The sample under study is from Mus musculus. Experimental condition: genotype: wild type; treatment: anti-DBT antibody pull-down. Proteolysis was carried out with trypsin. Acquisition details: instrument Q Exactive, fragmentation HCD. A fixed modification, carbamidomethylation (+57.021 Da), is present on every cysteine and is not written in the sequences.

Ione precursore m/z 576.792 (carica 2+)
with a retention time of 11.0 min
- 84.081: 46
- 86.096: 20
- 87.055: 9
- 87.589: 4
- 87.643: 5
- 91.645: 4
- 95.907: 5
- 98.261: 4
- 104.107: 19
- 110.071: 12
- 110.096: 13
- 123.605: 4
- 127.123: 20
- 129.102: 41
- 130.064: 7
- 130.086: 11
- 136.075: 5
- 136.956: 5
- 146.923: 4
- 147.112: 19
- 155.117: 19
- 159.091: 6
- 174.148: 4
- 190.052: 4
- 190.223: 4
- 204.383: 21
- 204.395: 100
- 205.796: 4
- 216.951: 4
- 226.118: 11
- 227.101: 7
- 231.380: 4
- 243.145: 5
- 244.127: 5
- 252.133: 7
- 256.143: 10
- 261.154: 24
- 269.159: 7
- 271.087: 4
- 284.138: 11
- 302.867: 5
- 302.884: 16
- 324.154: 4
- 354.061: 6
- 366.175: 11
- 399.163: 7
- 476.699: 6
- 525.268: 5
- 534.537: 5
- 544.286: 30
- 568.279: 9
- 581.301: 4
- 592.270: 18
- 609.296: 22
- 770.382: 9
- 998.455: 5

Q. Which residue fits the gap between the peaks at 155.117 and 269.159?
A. The spacing of 114.042 matches asparagine (N), whose residue mass is 114.043.

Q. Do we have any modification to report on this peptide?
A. Yes - an acetaldehyde adduct on the N-terminus.

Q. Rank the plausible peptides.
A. (+26)-KNNPEPWNK (prob. 0.90)

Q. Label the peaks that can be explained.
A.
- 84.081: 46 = Imm-K-NH3
- 86.096: 20 = ?
- 87.055: 9 = Imm-N
- 87.589: 4 = ?
- 87.643: 5 = ?
- 91.645: 4 = ?
- 95.907: 5 = ?
- 98.261: 4 = ?
- 104.107: 19 = ?
- 110.071: 12 = ?
- 110.096: 13 = ?
- 123.605: 4 = ?
- 127.123: 20 = a1
- 129.102: 41 = y1-H2O
- 130.064: 7 = ?
- 130.086: 11 = y1-NH3
- 136.075: 5 = ?
- 136.956: 5 = ?
- 146.923: 4 = ?
- 147.112: 19 = y1
- 155.117: 19 = b1
- 159.091: 6 = Imm-W
- 174.148: 4 = ?
- 190.052: 4 = ?
- 190.223: 4 = ?
- 204.383: 21 = ?
- 204.395: 100 = ?
- 205.796: 4 = ?
- 216.951: 4 = ?
- 226.118: 11 = ?
- 227.101: 7 = ?
- 231.380: 4 = ?
- 243.145: 5 = y2-H2O
- 244.127: 5 = y2-NH3
- 252.133: 7 = b2-NH3
- 256.143: 10 = ?
- 261.154: 24 = y2
- 269.159: 7 = b2
- 271.087: 4 = ?
- 284.138: 11 = ?
- 302.867: 5 = ?
- 302.884: 16 = ?
- 324.154: 4 = internal PEP
- 354.061: 6 = ?
- 366.175: 11 = b3-NH3
- 399.163: 7 = ?
- 476.699: 6 = ?
- 525.268: 5 = ?
- 534.537: 5 = ?
- 544.286: 30 = y4
- 568.279: 9 = precursor-NH3²⁺
- 581.301: 4 = a5
- 592.270: 18 = b5-NH3
- 609.296: 22 = b5
- 770.382: 9 = y6
- 998.455: 5 = y8

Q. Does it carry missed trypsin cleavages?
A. The sequence shows 1: after K1.

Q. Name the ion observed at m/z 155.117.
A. Assignment for m/z 155.117: b1, i.e. the first residue (K), charge 1+.

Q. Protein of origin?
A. Cytochrome c oxidase subunit NDUFA4 (Ndufa4, Q62425), residues 48 to 56.

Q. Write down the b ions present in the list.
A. b1, b2 and b5.